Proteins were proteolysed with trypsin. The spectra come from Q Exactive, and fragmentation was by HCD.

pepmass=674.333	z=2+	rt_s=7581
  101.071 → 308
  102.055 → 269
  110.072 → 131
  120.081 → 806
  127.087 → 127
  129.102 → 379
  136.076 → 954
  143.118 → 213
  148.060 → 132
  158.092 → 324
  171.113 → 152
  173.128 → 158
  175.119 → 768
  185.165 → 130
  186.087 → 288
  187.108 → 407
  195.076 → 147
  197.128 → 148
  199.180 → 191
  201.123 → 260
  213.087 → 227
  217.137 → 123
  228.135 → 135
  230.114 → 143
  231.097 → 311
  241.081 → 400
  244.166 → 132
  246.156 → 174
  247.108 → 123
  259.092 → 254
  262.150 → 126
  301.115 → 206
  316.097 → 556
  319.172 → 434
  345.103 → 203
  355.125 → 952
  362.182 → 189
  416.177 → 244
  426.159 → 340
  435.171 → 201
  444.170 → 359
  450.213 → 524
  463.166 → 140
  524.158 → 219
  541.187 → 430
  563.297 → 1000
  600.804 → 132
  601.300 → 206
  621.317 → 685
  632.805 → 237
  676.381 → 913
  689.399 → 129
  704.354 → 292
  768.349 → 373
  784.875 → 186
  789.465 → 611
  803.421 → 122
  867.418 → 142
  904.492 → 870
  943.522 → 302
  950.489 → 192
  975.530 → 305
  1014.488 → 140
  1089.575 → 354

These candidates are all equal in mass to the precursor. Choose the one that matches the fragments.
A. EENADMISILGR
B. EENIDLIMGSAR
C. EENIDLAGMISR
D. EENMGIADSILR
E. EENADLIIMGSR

Answer: E
Counting the matched b and y ions gives 7 for A, 5 for B, 6 for C, 4 for D and 12 for E.

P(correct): 0.99
Interpreted peaks: 102.055 = a1, 158.092 = y1-NH3, 175.119 = y1, 231.097 = a2, 241.081 = b2-H2O, 259.092 = b2, 262.150 = y2, 301.115 = internal NAD, 319.172 = y3, 355.125 = b3-H2O, 416.177 = a4, 426.159 = b4-H2O, 444.170 = b4, 450.213 = y4, 541.187 = b5-H2O, 563.297 = y5, 600.804 = y11-H2O++, 601.300 = y11-NH3++, 676.381 = y6, 789.465 = y7, 904.492 = y8, 975.530 = y9, 1089.575 = y10
Likely co-fragmented peptide: QGM(ox)FVM(ox)PFMAR/2 at m/z 673.80, with 186.087 = b2, 246.156 = y2, 621.317 = y5, 768.349 = y6, 867.418 = y7, 1014.488 = y8